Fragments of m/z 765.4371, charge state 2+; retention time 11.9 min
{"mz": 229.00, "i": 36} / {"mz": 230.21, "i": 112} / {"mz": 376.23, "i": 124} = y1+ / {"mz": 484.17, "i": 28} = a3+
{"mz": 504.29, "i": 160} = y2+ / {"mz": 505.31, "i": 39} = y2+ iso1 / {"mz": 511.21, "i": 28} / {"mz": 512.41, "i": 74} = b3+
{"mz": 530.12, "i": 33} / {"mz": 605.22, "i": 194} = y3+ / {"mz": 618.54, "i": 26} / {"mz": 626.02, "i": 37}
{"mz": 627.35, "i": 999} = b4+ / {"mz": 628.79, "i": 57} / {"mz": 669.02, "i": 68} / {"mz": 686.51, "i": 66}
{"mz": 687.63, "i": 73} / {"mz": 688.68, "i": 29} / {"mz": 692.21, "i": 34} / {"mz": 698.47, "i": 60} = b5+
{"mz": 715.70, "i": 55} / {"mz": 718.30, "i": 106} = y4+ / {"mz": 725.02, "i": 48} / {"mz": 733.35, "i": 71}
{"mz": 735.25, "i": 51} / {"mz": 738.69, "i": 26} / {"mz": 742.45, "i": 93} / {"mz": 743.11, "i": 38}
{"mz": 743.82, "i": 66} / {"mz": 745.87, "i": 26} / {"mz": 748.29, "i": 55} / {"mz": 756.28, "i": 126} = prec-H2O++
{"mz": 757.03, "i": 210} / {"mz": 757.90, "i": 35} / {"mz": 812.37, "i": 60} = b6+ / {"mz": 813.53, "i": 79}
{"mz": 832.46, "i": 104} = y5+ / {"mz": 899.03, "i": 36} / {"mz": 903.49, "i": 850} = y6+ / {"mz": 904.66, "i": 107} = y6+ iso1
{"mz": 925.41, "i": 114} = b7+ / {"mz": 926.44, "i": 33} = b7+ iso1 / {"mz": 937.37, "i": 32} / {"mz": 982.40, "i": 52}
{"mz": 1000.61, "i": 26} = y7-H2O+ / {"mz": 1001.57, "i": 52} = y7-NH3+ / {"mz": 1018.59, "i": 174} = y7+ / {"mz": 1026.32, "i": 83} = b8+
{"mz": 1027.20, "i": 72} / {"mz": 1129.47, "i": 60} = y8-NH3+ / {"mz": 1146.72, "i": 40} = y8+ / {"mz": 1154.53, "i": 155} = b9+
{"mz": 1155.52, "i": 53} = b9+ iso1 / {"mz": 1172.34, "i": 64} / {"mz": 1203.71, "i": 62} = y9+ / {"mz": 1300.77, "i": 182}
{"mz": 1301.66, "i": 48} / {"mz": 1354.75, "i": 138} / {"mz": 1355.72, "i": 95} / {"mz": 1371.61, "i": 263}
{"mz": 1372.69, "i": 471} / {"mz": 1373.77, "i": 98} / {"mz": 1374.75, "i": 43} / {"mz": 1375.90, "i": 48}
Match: (+229.16)-PGQDANLTQK(+229.16) - very strong
PTMs: a TMT 6/10/11-plex tag on the N-terminus and a TMT 6/10/11-plex tag on K10
Monoisotopic mass: 1528.8615 Da
Bond coverage: 9 of 9
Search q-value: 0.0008
Order not shown by the fragments: none

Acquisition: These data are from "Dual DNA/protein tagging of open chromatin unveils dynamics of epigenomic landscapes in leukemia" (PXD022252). Origin (species): Homo sapiens. The sample: material: nuclear lysate; extract: streptavidin enrichment of biotin-tagged chromatin proteins. Digestion protease: trypsin. For these measurements the instrument was LTQ Orbitrap and fragmentation was done by CID. Fragments were measured at unit resolution, so match them within 0.5 m/z.